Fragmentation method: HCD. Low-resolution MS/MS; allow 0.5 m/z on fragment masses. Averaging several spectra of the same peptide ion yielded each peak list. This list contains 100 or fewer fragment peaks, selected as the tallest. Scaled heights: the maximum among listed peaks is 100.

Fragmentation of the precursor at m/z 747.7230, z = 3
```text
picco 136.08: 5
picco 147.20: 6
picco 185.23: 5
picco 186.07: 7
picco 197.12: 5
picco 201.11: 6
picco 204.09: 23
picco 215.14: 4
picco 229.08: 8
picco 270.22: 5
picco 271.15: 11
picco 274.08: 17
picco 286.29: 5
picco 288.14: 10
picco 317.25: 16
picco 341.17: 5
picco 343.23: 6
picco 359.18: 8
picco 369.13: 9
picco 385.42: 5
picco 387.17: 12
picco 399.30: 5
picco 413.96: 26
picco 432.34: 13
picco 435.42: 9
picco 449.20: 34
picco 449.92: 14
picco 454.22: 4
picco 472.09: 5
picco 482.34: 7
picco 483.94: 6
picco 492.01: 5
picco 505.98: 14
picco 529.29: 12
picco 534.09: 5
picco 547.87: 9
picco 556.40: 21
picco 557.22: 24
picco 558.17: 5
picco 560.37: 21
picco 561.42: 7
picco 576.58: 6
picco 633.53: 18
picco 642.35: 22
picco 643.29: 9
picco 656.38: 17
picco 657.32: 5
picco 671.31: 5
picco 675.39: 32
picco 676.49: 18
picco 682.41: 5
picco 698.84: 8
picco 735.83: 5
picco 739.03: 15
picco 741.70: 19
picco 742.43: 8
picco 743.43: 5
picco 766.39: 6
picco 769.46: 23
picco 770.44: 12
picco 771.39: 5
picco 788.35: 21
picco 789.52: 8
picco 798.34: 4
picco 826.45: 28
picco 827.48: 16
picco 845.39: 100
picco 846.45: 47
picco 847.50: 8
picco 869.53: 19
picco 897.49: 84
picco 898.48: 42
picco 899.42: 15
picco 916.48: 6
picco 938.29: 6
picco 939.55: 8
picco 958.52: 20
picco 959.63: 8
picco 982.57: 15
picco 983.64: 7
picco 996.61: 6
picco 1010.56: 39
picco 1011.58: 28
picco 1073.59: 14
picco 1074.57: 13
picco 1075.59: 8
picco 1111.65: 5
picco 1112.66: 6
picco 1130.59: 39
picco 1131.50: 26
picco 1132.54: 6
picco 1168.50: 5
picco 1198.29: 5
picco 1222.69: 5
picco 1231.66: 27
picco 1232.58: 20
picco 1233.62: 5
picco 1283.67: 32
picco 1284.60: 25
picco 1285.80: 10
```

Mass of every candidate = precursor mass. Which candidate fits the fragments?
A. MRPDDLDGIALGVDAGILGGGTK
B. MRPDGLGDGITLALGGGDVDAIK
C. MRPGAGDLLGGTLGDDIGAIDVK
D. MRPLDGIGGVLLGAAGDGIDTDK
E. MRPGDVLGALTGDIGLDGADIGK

Choice E, MRPGDVLGALTGDIGLDGADIGK.

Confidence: 0.99
Matched peaks: 147.20 (y1); 204.09 (y2); 317.25 (y3); 432.34 (y4); 560.37 (y6); 675.39 (y7); 788.35 (y8); 845.39 (y9); 958.52 (y10); 1073.59 (y11); 1130.59 (y12); 1231.66 (y13); 288.14 (b2); 557.22 (b5); 656.38 (b6); 769.46 (b7); 826.45 (b8); 413.96 (b8(2+)); 897.49 (b9); 449.20 (b9(2+)); 1010.56 (b10); 505.98 (b10(2+)); 1111.65 (b11); 556.40 (b11(2+)); 1168.50 (b12); 1283.67 (b13); 642.35 (b13(2+)); 698.84 (b14(2+)); 271.15 (b2-NH3); 633.53 (b13-H2O(2+)); 529.29 (a5); 869.53 (a9); 982.57 (a10); 741.70 (prec-H2O(3+)); 558.17 (b5 13C); 561.42 (y6 13C); 676.49 (y7 13C); 789.52 (y8 13C); 846.45 (y9 13C); 898.48 (b9 13C); 959.63 (y10 13C); 1011.58 (b10 13C); 1131.50 (y12 13C); 1232.58 (y13 13C); 1284.60 (b13 13C)